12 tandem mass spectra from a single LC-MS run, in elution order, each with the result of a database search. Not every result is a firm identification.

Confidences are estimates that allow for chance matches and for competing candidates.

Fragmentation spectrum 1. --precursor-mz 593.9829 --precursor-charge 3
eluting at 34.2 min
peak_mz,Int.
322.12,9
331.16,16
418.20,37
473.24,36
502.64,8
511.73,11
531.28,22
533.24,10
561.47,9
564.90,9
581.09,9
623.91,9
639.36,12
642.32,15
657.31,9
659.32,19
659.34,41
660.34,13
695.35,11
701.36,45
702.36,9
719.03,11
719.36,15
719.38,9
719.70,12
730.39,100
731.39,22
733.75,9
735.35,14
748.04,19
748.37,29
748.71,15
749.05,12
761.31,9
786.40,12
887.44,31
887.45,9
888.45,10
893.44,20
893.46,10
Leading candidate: DIKTSGVWYAQISPSK
Confidence: 0.90
Alternatives: none
Elemental formula: C81H126N20O25 | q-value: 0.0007
Identified fragments: 331.16 = y3, 418.20 = y4, 531.28 = y5, 561.47 = b10^2+, 642.32 = y6-17, 659.34 = y6, 660.34 = y6 13C, 701.36 = b7, 702.36 = b7 13C, 730.39 = y7, 731.39 = y7 13C, 887.44 = b8, 893.44 = y8

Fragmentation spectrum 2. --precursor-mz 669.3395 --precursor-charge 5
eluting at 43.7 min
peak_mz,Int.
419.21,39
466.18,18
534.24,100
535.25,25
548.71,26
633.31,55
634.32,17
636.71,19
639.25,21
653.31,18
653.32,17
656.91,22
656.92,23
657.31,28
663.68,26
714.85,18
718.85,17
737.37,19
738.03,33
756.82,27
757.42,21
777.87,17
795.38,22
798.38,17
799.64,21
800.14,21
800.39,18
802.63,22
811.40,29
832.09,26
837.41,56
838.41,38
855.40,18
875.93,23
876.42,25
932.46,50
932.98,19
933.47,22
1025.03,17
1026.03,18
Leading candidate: M[Oxidation]SGGDHLHSGTVVGKLEGEREVTLGFVDLMR
Confidence: 0.90
Alternatives: none
Elemental formula: C142H232N42O47S2 | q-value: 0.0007
Identified fragments: 419.21 = y3, 534.24 = y4, 535.25 = y4 13C, 548.71 = b11^2+, 633.31 = y5, 634.32 = y5 13C, 811.40 = y14^2+, 837.41 = y7, 838.41 = y7 13C, 876.42 = y15^2+, 932.46 = y16^2+, 1025.03 = y18^2+

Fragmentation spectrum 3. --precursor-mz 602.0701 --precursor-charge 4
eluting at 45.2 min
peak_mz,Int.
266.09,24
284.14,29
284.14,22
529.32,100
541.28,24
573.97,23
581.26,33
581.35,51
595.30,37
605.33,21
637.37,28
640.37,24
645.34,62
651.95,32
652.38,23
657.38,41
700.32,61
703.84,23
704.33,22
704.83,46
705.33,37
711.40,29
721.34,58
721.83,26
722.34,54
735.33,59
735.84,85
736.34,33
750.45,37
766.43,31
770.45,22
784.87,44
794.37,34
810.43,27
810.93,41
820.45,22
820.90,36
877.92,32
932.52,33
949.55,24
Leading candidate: NFRFGVREFGMGAVANALALHK
Confidence: 0.99
Alternatives: none
Elemental formula: C109H169N33O27S | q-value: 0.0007
Identified fragments: 266.09 = y2-18, 284.14 = y2, 581.35 = y5, 595.30 = y17^3+, 605.33 = b5-17, 652.38 = y6, 700.32 = y14^2+ or b12^2+, 704.33 = b6-17, 721.34 = b6, 735.84 = b13^2+, 766.43 = y7, 784.87 = b14^2+, 820.90 = b15^2+, 877.92 = b16^2+

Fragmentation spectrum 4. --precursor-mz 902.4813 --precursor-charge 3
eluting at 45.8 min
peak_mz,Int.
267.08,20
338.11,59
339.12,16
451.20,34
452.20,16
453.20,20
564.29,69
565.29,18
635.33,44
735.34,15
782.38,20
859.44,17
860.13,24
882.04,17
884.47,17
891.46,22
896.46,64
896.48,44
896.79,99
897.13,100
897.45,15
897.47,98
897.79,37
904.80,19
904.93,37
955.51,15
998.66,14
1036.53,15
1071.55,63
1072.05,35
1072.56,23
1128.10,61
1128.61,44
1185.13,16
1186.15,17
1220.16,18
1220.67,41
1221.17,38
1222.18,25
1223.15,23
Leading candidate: EHALLAYTLGVKQMIVATNKFDDK
Confidence: 0.90
Alternatives: none
Elemental formula: C122H197N31O36S | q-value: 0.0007
Identified fragments: 267.08 = b2, 338.11 = b3, 451.20 = b4, 564.29 = b5, 565.29 = b5 13C, 635.33 = b6, 859.44 = y23^3+, 884.47 = b16^2+, 896.79 = parent-18^3+, 1036.53 = y18^2+, 1071.55 = y19^2+, 1128.10 = y20^2+, 1185.13 = y21^2+, 1220.67 = y22^2+

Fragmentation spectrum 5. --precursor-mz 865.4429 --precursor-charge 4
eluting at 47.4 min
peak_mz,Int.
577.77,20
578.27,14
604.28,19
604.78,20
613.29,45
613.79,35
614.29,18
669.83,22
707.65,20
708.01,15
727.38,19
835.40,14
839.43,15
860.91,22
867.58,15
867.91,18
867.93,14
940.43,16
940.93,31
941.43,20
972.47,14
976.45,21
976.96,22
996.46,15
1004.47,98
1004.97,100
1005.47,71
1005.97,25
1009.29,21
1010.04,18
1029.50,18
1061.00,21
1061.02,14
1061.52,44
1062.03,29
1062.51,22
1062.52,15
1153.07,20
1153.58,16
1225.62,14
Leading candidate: ETEVKPGQWVAILGAC[Carbamidomethyl]GGLGHVGVQYAKAM[Oxidation]GMK
Confidence: 0.30
Alternatives: ETEVKPGQWVAILGAC[Carbamidomethyl]GGLGHVGVQYAKAMGM[Oxidation]K, probability 0.30; something else, probability 0.40
Identified fragments for the first candidate: 577.77 = b10^2+, 613.29 = b11^2+, 669.83 = b12^2+, 708.01 = y21^3+, 940.93 = y18^2+, 976.45 = y19^2+, 1004.97 = y20^2+, 1061.00 = y21^2+, 1153.07 = y23^2+, 1225.62 = b11

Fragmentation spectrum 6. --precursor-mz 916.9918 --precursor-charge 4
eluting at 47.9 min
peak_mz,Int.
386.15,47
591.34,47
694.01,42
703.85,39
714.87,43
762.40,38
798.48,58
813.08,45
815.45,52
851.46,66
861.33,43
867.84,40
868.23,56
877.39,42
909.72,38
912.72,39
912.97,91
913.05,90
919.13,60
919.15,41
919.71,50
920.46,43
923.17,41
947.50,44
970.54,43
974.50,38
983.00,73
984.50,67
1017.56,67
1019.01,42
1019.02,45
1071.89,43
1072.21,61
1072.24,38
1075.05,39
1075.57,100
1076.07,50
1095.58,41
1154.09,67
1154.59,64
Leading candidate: AGIIVHEPTVVNKSAIAFTVEGFRDTLAQPAVADK
Confidence: 0.60
Alternatives: something else, probability 0.40
Identified fragments: 591.34 = b6, 815.45 = b16^2+, 851.46 = b17^2+, 909.72 = y17^2+, 983.00 = y18^2+, 1017.56 = b10, 1019.02 = y19^2+, 1075.57 = y20^2+, 1154.09 = y22^2+

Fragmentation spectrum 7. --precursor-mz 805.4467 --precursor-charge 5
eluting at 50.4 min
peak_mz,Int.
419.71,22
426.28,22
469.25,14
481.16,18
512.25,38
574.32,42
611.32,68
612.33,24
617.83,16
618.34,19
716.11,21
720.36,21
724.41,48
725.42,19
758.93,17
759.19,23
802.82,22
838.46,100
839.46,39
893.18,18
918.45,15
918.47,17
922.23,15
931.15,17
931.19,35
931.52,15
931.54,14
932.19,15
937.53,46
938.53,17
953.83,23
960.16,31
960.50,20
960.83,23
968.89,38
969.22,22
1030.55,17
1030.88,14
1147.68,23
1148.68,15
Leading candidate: EAEIKNGRLALTGM[Oxidation]LGLEVQRHVTGVSPLVNLVEHVK
Confidence: 0.60
Alternatives: something else, probability 0.40
Identified fragments: 419.71 = y7^2+, 469.25 = y8^2+, 512.25 = y4, 574.32 = y10^2+, 611.32 = y5, 612.33 = y5 13C, 617.83 = y11^2+, 724.41 = y6, 725.42 = y6 13C, 838.46 = y7, 839.46 = y7 13C, 937.53 = y8, 938.53 = y8 13C, 1147.68 = y10

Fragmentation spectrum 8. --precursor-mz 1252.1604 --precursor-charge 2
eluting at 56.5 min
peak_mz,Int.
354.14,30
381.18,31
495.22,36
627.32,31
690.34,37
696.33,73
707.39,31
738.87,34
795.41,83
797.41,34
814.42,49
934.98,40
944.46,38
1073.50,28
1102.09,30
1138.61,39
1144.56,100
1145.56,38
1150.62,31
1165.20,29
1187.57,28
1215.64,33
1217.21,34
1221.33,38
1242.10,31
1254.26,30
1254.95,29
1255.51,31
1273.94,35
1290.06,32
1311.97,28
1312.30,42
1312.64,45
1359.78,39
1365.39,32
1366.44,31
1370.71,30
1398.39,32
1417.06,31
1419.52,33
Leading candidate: EVVEAVSVMEAPPM[Oxidation]IVVGLVGYAK
Confidence: 0.90
Alternatives: none
Elemental formula: C113H187N25O34S2 | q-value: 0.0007
Identified fragments: 381.18 = y3, 627.32 = b6, 696.33 = b7-18, 707.39 = y7, 795.41 = b8-18, 944.46 = b9, 1073.50 = b10, 1144.56 = b11, 1145.56 = b11 13C, 1187.57 = y23^2+, 1359.78 = y13

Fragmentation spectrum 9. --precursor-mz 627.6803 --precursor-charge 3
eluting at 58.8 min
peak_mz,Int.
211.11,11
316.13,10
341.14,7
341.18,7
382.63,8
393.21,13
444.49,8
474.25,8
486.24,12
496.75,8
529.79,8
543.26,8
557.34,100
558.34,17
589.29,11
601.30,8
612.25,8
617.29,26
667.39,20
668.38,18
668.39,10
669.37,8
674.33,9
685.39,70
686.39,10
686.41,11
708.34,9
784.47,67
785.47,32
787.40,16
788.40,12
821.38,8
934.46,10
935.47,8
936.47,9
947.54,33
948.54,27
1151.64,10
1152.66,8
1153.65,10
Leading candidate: LAMVAMLGFYVQPLVTK
Confidence: 0.99
Alternatives: none
Elemental formula: C89H145N19O21S2 | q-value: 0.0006
Identified fragments: 316.13 = b3, 393.21 = y7^2+, 474.25 = y8^2+, 486.24 = b5, 557.34 = y5, 558.34 = y5 13C, 589.29 = a6, 617.29 = b6, 667.39 = y6-18, 685.39 = y6, 686.39 = y6 13C, 784.47 = y7, 785.47 = y7 13C, 787.40 = b8, 934.46 = b9, 947.54 = y8, 1151.64 = y10, 1152.66 = y10 13C

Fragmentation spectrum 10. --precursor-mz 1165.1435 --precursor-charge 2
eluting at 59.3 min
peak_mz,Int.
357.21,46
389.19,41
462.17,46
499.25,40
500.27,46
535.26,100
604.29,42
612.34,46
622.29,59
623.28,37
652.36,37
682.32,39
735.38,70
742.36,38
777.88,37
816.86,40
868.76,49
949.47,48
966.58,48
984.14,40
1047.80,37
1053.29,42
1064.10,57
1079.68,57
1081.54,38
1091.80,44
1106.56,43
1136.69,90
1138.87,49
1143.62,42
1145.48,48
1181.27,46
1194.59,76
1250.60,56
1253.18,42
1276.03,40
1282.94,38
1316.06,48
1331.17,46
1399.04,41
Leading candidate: LNTGIILQIIGPVM[Oxidation]DISFPSGK
Confidence: 0.90
Alternatives: none
Elemental formula: C106H177N25O31S | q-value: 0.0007
Identified fragments: 499.25 = b5, 535.26 = y5, 612.34 = b6, 622.29 = y6, 682.32 = y13^2+, 735.38 = y7, 966.58 = b9, 1079.68 = b10, 1136.69 = b11, 1250.60 = y12

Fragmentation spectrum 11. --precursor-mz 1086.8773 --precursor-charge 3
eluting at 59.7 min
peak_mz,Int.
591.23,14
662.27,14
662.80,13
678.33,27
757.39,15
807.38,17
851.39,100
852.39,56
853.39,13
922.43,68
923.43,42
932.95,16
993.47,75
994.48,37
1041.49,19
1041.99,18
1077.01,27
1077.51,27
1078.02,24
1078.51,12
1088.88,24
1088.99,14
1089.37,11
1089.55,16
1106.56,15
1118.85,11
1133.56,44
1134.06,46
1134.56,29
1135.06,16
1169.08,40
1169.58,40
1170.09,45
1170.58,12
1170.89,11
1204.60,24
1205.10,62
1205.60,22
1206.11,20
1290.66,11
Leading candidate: GAWFEAGDSVDGLKLGFIAM[Oxidation]AIAAPTEYWR
Confidence: 0.90
Alternatives: none
Elemental formula: C151H220N36O43S | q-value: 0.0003
Identified fragments: 591.23 = b5, 662.27 = b6, 662.80 = y11^2+, 851.39 = y6, 852.39 = y6 13C, 922.43 = y7, 923.43 = y7 13C, 932.95 = b18^2+, 993.47 = y8, 994.48 = y8 13C, 1041.49 = b20^2+, 1077.01 = b21^2+, 1089.55 = y9-17, 1106.56 = y9, 1134.06 = b22^2+, 1169.08 = b23^2+, 1170.09 = y21^2+, 1205.10 = b24^2+

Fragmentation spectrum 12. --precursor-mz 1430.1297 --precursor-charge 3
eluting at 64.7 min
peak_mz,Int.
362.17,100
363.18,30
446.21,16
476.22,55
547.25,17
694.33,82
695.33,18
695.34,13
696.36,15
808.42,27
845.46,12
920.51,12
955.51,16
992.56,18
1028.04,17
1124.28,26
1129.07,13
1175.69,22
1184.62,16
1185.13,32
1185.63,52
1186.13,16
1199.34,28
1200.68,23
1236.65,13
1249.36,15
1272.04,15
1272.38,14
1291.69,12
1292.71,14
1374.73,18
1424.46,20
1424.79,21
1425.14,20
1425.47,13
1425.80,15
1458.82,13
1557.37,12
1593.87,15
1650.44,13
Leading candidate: [Gln->pyro-Glu]-QPEAEGKIRGTLLLSLAFM[Oxidation]EALTIYGLVVALAIIFANPFV
Confidence: 0.90
Alternatives: none
Elemental formula: C203H323N45O54S | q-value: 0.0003
Identified fragments: 362.17 = y3, 363.18 = y3 13C, 476.22 = y4, 547.25 = y5, 694.33 = y6, 808.42 = a8, 845.46 = b16^2+, 920.51 = y8, 992.56 = b9, 1028.04 = b19^2+, 1175.69 = y11, 1185.13 = b22^2+, 1199.34 = b34^3+, 1272.04 = b36^3+, 1291.69 = b24^2+, 1424.46 = parent-18^3+, 1557.37 = b29^2+

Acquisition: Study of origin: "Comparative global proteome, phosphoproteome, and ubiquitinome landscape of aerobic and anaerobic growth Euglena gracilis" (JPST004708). Taxonomy: Euglena gracilis. Euglena gracilis cells were grown aerobically in nitrogen-free medium and then shifted to sealed, dark, non-shaken anaerobic incubation for 2 days, to study metabolic adaptation to anoxia. Global proteome, phosphoproteome and ubiquitome were profiled with three biological replicates per condition; these runs are the ubiquitinome (K-GG enriched) set. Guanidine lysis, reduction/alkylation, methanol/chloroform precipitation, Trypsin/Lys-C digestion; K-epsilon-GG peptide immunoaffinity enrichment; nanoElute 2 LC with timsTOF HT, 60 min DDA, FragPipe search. Sample details: strain: NIES-48; material: cells; treatment: aerobic; medium: nitrogen-free modified Cramer-Myers medium pH 3.5; extract: K-epsilon-GG ubiquitin remnant peptide enrichment; method: timsTOF HT, 60 min gradient, DDA. Proteins were proteolysed with trypsin. Fragment tolerance: 0.5 m/z.